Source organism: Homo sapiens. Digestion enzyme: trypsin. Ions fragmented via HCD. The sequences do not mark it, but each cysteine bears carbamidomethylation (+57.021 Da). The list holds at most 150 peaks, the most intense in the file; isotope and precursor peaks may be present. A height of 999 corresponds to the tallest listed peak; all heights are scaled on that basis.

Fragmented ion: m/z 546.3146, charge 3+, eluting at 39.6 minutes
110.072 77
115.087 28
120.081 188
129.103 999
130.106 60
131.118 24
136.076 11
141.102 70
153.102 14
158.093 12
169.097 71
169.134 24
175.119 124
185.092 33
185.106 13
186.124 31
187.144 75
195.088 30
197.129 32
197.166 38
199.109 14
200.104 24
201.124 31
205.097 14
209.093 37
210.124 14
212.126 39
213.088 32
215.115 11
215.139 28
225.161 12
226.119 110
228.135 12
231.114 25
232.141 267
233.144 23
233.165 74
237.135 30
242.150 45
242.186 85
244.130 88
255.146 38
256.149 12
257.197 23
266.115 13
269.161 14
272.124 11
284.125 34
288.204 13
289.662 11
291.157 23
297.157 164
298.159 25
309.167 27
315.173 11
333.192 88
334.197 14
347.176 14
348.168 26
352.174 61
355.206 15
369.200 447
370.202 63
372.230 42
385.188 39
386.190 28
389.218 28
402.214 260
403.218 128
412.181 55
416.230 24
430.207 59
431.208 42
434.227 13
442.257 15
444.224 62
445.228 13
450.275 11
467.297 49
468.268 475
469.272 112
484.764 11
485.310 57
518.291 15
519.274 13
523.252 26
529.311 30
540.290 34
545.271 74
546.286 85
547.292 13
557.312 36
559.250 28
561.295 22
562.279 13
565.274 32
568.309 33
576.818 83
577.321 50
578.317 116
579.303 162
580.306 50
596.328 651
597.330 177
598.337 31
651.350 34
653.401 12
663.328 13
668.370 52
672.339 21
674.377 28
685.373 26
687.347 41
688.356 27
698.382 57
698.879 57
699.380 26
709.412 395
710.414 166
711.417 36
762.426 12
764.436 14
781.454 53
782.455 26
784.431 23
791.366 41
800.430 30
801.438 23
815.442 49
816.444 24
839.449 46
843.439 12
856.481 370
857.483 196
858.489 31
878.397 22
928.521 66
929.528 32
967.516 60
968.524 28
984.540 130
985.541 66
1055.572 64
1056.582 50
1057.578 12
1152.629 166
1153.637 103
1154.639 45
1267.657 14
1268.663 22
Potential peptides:
1. IKKDPAQFLQVHGR (very high, 98%)
Modified residues: none
Precursor error: +0.6 ppm
Matched intensity: 64%
Backbone bonds with an ion: 13 of 13
Source protein: CLK4-associating serine/arginine rich protein (CLASRP, Q8N2M8)
Residues: 33-46
Species: Homo sapiens
Neutral mass: 1635.922 Da
Assignments: y1 at 175.119; y2 at 232.141; y3 at 369.200; y3++ at 185.106; y4 at 468.268; y5 at 596.328; y6 at 709.412; y6++ at 355.206; y7 at 856.481; y8 at 984.540; y9 at 1055.572; y10 at 1152.629; y10++ at 576.818; y11 at 1267.657; y12++ at 698.382; y13++ at 762.426; b2 at 242.186; b4 at 485.310; b6 at 653.401; b7 at 781.454; b8 at 928.521; y1-NH3 at 158.093; y2-NH3 at 215.115; y3-NH3 at 352.174; y5-NH3 at 579.303; y7-NH3 at 839.449; y8-NH3 at 967.516; y10-NH3++ at 568.309; b2-NH3 at 225.161; b4-H2O at 467.297; b7-NH3 at 764.436; internal PA-CO at 141.102; internal PA at 169.097; internal DP-CO at 185.092; internal HG at 195.088; internal AQ at 200.104; internal DP at 213.088; internal QV at 228.135; internal VH at 237.135; internal LQ at 242.150; internal KD at 244.130; internal KK at 257.197; internal DPA at 284.125; internal PAQ at 297.157; internal QFL at 389.218; internal DPAQ at 412.181; internal PAQF at 444.224; internal PAQFL at 557.312; internal PAQFLQ at 685.373; immonium H at 110.072; immonium F at 120.081; y2 iso1 at 233.144; internal PAQ iso1 at 298.159; y3 iso1 at 370.202; internal PAQF iso1 at 445.228; y4 iso1 at 469.272; y10++ iso1 at 577.321; y5-NH3 iso1 at 580.306; y5 iso1 at 597.330; y5 iso2 at 598.337; y12++ iso1 at 698.879; y12++ iso2 at 699.380; y6 iso1 at 710.414; y6 iso2 at 711.417; b7 iso1 at 782.455; y7 iso1 at 857.483; y7 iso2 at 858.489; b8 iso1 at 929.528; y8-NH3 iso1 at 968.524; y8 iso1 at 985.541; y9 iso1 at 1056.582; y9 iso2 at 1057.578; y10 iso1 at 1153.637; y10 iso2 at 1154.639; y11 iso1 at 1268.663